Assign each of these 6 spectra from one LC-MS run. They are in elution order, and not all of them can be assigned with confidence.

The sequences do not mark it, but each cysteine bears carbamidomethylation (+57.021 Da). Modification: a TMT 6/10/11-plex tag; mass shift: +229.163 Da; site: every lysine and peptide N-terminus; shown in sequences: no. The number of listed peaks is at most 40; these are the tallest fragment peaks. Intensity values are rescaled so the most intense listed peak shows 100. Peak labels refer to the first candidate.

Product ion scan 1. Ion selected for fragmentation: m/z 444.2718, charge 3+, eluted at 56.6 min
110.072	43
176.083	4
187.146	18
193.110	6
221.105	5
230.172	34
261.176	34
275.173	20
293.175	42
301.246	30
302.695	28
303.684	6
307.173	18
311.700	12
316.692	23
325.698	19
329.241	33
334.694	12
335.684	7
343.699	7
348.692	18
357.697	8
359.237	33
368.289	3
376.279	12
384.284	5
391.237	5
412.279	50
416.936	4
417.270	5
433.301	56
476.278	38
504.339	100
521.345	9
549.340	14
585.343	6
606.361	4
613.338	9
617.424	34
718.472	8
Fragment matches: 110.07 (immonium H) | 230.17 (intact tag) | 301.25 (a1) | 307.17 (b3^2+) | 329.24 (b1) | 348.69 (b4-18^2+) | 357.70 (b4^2+) | 376.28 (y1) | 412.28 (b2-64) | 433.30 (y2) | 476.28 (b2) | 504.34 (y3) | 549.34 (b3-64) | 585.34 (a3) | 613.34 (b3) | 617.42 (y4) | 718.47 (y5)
Top candidate: VM[Oxidation]HTLAGK, probability 99%
Intensity explained: 62%
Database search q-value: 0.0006

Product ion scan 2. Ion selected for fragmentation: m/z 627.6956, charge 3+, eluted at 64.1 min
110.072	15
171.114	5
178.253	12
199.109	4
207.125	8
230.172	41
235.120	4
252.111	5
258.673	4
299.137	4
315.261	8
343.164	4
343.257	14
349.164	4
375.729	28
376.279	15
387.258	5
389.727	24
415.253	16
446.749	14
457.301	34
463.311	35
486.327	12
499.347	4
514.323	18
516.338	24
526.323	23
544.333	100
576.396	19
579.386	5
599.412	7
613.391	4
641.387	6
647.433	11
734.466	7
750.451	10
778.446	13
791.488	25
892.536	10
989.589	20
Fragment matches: 110.07 (immonium H) | 171.11 (PT-28 internal) | 199.11 (PT internal) | 207.13 (PH-28 internal) | 230.17 (intact tag) | 235.12 (PH internal) | 252.11 (HN internal) | 299.14 (NSP internal) | 315.26 (a1) | 343.16 (PTGS internal) | 343.26 (b1) | 349.16 (PHN internal) | 376.28 (y1) | 389.73 (b5^2+) | 446.75 (b6^2+) | 457.30 (b2) | 463.31 (y2) | 516.34 (a3) | 526.32 (b3-18) | 544.33 (b3) | 576.40 (y3) | 613.39 (a4) | 641.39 (b4) | 647.43 (y4) | 734.47 (y5) | 750.45 (a5) | 778.45 (b5) | 791.49 (y6) | 892.54 (y7) | 989.59 (y8)
Top candidate: INSPHNPTGSALSK, probability 99%
Intensity explained: 82%
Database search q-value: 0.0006

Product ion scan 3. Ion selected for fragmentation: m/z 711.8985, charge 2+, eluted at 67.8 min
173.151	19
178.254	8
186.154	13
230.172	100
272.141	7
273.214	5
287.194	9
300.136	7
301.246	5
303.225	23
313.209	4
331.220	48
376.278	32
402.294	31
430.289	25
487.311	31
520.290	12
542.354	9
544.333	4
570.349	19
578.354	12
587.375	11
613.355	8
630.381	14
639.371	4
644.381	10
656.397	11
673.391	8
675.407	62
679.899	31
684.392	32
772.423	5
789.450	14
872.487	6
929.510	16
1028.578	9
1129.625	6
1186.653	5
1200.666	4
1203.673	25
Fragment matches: 230.17 (intact tag) | 272.14 (PW[Oxidation]-28 internal) | 300.14 (PW[Oxidation] internal) | 303.23 (a1) | 331.22 (b1) | 376.28 (y1) | 402.29 (a2) | 430.29 (b2) | 487.31 (b3) | 570.35 (b4-64) | 578.35 (y2) | 675.41 (y3) | 679.90 (prec-64^2+) | 684.39 (b5-64) | 772.42 (y4-17) | 789.45 (y4) | 872.49 (y5-64) | 929.51 (y6-64) | 1028.58 (y7-64)
Top candidate: TVGM[Oxidation]NPW[Oxidation]K, probability 70% / another sequence or form, probability 30%

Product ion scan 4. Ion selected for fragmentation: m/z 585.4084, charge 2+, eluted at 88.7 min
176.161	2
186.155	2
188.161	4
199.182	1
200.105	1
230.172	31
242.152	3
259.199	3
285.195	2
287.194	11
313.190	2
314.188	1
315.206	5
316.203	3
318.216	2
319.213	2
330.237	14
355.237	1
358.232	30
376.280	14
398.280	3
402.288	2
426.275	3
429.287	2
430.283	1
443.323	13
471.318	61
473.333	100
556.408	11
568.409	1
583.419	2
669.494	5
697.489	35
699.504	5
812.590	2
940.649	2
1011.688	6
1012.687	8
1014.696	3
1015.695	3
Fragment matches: 230.17 (intact tag) | 259.20 (a1) | 287.19 (b1) | 330.24 (a2) | 358.23 (b2) | 376.28 (y1) | 443.32 (a3) | 471.32 (b3) | 473.33 (y2) | 568.41 (y3-18) | 669.49 (a5) | 697.49 (b5) | 699.50 (y4) | 812.59 (y5)
Top candidate: GALIIPK, probability 95%
Intensity explained: 81%
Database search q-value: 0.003

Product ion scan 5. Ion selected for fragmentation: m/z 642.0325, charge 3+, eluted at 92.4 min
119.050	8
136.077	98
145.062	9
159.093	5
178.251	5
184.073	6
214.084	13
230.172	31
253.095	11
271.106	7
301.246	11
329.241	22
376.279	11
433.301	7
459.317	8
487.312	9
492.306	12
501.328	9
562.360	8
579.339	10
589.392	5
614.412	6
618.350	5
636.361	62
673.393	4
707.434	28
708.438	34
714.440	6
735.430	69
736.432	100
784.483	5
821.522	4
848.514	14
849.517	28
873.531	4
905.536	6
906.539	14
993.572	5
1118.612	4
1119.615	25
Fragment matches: 136.08 (immonium Y) | 159.09 (immonium W) | 230.17 (intact tag) | 376.28 (y1) | 433.30 (y2) | 589.39 (y4) | 636.36 (prec-17^3+) | 714.44 (b5) | 735.43 (y5-17)
Top candidate: LVNTGWSGGAYGVGK, probability 40% / another sequence or form, probability 60%

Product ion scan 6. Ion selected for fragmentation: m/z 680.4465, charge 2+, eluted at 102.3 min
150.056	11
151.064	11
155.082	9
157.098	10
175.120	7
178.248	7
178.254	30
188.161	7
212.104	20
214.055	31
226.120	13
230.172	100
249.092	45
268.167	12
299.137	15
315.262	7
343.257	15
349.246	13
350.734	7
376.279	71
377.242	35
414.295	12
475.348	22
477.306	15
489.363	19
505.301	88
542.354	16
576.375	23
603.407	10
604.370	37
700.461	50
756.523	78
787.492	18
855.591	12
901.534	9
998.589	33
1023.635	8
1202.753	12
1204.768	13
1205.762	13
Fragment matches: 155.08 (PG internal) | 230.17 (intact tag) | 268.17 (PGI internal) | 349.25 (a1) | 376.28 (y1) | 377.24 (b1) | 477.31 (a2) | 489.36 (y2) | 505.30 (b2) | 576.38 (a3) | 604.37 (b3) | 756.52 (y5) | 855.59 (y6)
Top candidate: FQVPGIIK, probability 98%
Intensity explained: 53%
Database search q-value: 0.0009

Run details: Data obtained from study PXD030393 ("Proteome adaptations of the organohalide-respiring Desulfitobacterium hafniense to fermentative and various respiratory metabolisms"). Source species: Desulfitobacterium hafniense DCB-2. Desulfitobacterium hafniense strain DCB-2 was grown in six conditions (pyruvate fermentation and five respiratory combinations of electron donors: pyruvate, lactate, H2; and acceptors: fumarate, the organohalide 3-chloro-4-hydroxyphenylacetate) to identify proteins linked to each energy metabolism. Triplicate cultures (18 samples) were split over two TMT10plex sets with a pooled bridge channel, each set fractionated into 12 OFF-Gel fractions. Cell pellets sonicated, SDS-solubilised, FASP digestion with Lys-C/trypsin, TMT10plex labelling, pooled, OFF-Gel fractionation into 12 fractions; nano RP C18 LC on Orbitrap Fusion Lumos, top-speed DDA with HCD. Recorded for this sample: strain: DCB-2; material: cells; extract: OFF-Gel peptide fraction; fraction: 12. The peptides come from proteins digested with trypsin. Measured on Orbitrap Fusion Lumos (HCD).